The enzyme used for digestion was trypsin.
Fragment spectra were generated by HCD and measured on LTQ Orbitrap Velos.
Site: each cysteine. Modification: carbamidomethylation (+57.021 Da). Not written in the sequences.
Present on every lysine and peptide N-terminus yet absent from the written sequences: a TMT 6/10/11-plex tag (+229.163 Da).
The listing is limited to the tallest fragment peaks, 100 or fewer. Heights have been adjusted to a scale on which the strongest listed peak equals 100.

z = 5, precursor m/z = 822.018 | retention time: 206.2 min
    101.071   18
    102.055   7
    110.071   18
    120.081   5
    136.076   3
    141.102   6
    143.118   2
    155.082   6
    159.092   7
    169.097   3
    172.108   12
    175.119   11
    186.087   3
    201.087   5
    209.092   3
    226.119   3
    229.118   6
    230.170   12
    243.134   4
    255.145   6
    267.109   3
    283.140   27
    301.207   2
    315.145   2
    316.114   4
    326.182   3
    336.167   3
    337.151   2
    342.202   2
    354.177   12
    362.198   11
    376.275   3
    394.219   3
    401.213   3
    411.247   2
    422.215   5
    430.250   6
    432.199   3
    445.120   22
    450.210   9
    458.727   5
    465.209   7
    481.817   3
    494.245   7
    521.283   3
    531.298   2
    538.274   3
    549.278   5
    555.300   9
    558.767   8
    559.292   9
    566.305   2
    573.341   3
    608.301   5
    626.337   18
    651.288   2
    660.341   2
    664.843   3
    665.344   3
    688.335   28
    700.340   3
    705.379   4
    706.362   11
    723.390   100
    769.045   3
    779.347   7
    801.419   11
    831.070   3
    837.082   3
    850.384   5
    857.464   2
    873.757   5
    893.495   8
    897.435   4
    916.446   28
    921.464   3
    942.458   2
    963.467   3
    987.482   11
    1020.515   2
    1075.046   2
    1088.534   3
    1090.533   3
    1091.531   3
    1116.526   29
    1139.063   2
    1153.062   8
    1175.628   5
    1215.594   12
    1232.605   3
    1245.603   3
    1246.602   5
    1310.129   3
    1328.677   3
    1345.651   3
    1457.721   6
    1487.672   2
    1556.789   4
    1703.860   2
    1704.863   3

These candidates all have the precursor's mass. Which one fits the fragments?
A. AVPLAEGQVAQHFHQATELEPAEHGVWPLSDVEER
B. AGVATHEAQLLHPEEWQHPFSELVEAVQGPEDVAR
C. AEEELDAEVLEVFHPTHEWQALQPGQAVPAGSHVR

Pick C, AEEELDAEVLEVFHPTHEWQALQPGQAVPAGSHVR.

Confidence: 99%
Identified fragments:
immonium Q: 101.07
immonium E: 102.06
immonium H: 110.07
immonium F: 120.08
internal PA-CO: 141.10
internal PG: 155.08
immonium W: 159.09
internal PA: 169.10
y1: 175.12
internal GQ: 186.09
internal AE: 201.09
internal QP: 226.12
internal LD: 229.12
intact tag: 230.17
internal EL: 243.13
internal HE: 267.11
internal QPG: 283.14
b1: 301.21
internal WQ: 315.15
internal DAE: 316.11
internal HPT: 336.17
internal EVL: 342.20
internal PGQA: 354.18
y7 2+: 362.20
y3-NH3: 394.22
y3: 411.25
b2: 430.25
internal PAGSH: 450.21
internal PTHE: 465.21
a3: 531.30
y5-NH3: 538.27
internal PAGSHV: 549.28
y5: 555.30
b3: 559.29
y6: 626.34
internal PTHEW: 651.29
a4: 660.34
b4: 688.34
y7-H2O: 705.38
y7-NH3: 706.36
y7: 723.39
b18 3+: 769.05
internal PTHEWQ: 779.35
b5: 801.42
b19 3+: 831.07
b20 3+: 873.76
y9: 893.50
b21 3+: 897.44
b6: 916.45
b7: 987.48
b17 2+: 1088.53
b8: 1116.53
b18 2+: 1153.06
y12: 1175.63
b9: 1215.59
b32 3+: 1232.61
b20 2+: 1310.13
b10: 1328.68
b21 2+: 1345.65
b11: 1457.72
b12: 1556.79
b13: 1703.86
b13 M+1: 1704.86